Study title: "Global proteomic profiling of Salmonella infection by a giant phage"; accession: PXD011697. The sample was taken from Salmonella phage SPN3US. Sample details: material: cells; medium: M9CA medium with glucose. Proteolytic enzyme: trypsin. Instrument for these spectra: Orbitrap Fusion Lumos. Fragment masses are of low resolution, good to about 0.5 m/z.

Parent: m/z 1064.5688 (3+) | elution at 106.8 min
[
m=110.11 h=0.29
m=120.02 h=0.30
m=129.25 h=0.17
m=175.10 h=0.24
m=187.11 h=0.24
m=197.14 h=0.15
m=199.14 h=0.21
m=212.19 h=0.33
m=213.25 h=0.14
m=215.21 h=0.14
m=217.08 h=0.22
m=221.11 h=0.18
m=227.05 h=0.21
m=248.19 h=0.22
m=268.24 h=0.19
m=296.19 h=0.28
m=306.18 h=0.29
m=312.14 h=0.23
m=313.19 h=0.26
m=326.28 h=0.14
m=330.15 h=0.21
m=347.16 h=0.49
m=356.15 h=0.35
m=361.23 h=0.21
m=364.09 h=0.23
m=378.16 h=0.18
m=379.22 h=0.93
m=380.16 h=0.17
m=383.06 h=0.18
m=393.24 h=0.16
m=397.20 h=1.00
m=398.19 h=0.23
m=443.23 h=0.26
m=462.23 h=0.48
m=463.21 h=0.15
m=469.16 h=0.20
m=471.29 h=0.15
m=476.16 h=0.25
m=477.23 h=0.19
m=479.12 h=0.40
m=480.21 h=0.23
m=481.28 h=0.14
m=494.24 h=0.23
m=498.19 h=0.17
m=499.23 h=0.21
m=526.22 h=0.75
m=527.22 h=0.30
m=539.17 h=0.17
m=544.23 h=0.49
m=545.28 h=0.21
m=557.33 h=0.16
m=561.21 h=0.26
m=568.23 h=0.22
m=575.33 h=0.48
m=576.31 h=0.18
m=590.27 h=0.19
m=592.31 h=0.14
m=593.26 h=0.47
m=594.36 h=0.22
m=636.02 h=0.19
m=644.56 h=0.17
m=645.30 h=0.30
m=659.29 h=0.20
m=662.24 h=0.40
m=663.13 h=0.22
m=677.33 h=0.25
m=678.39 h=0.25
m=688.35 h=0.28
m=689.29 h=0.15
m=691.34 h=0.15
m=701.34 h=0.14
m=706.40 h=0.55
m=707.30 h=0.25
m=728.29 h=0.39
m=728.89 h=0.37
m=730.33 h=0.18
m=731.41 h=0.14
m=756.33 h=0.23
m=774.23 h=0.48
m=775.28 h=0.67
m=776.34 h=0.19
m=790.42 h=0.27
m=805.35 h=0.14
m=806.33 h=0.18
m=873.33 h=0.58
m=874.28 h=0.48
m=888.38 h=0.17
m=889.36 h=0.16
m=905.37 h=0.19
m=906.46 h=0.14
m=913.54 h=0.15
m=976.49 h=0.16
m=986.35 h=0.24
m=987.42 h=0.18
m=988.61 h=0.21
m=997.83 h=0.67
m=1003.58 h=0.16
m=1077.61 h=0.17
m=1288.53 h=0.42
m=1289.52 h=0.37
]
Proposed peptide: (pyro)-EALTFDDVLLVPAHSTVLPNTADLSTQLTK, probability 75%
Neutral mass: 3190.685 Da
Peak annotations: [(248.19, "y2"), (361.23, "y3"), (590.27, "y5"), (677.33, "y6"), (790.42, "y7"), (905.37, "y8"), (976.49, "y9"), (1077.61, "y10"), (1288.53, "y12"), (701.34, "y13²⁺"), (913.54, "y17²⁺"), (997.83, "y19²⁺"), (296.19, "b3"), (397.20, "b4"), (544.23, "b5"), (659.29, "b6"), (774.23, "b7"), (873.33, "b8"), (986.35, "b9"), (888.38, "y8-NH3"), (526.22, "b5-H2O"), (110.11, "immonium H"), (120.02, "immonium F"), (398.19, "b4+i"), (527.22, "b5-H2O+i"), (545.28, "b5+i"), (906.46, "y8+i"), (987.42, "b9+i"), (1289.52, "y12+i")]